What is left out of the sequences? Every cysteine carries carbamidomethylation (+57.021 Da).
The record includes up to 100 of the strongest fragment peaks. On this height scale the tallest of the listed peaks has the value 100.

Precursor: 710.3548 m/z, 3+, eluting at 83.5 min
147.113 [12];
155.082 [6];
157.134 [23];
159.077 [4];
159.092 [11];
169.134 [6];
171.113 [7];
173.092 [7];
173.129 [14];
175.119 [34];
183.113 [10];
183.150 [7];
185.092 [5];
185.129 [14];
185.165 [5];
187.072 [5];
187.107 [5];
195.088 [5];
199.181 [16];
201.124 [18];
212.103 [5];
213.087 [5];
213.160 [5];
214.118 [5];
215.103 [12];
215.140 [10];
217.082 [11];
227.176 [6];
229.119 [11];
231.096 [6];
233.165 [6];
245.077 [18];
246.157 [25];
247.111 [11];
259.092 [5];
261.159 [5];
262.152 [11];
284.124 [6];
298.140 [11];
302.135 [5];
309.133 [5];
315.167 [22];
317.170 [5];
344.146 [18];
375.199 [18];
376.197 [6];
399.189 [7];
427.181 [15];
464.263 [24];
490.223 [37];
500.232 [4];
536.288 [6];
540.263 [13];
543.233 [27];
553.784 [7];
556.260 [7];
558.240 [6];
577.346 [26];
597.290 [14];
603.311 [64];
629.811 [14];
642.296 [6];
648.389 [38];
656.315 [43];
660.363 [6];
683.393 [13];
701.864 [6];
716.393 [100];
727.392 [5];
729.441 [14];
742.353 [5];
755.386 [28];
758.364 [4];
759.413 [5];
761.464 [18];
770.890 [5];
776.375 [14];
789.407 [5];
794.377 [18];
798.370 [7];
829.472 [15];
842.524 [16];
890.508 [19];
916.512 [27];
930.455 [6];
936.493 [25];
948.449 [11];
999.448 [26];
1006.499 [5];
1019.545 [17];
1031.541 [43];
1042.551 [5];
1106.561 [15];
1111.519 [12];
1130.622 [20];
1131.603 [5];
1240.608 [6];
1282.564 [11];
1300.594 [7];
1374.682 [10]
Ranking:
#1 GHNYAIVDEVDSILIDEAR: confident, 99%
PTMs: none
Calculated monoisotopic mass: 2128.0437 Da
Precursor error: -0.5 ppm
Backbone bonds with an ion: 15 of 18
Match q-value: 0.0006
Protein match: Protein translocase subunit SecA (secA, A0A3G8M881)
Identified fragments: y1 (175.119), b2 (195.088), y2 (246.157), internal-VDS-H2O (284.124), internal-VDS (302.135), b3 (309.133), internal-VDE (344.146), y3 (375.199), y4 (490.223), b9^2 (500.232), b5 (543.233), y5 (603.311), b6 (656.315), y6 (716.393), a7 (727.392), b7 (755.386), y7 (829.472), y8 (916.512), b9 (999.448), y9 (1031.541), y10 (1130.622), b12-H2O (1282.564), b12 (1300.594), y12 (1374.682)

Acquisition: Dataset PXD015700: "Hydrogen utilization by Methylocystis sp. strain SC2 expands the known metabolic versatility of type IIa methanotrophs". Species: Methylocystis hydrogenophila. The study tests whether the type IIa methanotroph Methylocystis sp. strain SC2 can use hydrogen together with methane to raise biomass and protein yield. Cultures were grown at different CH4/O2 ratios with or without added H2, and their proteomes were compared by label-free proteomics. Experimental condition: strain: SC2; material: cells. Proteins were proteolysed with trypsin. For these measurements the instrument was Q Exactive.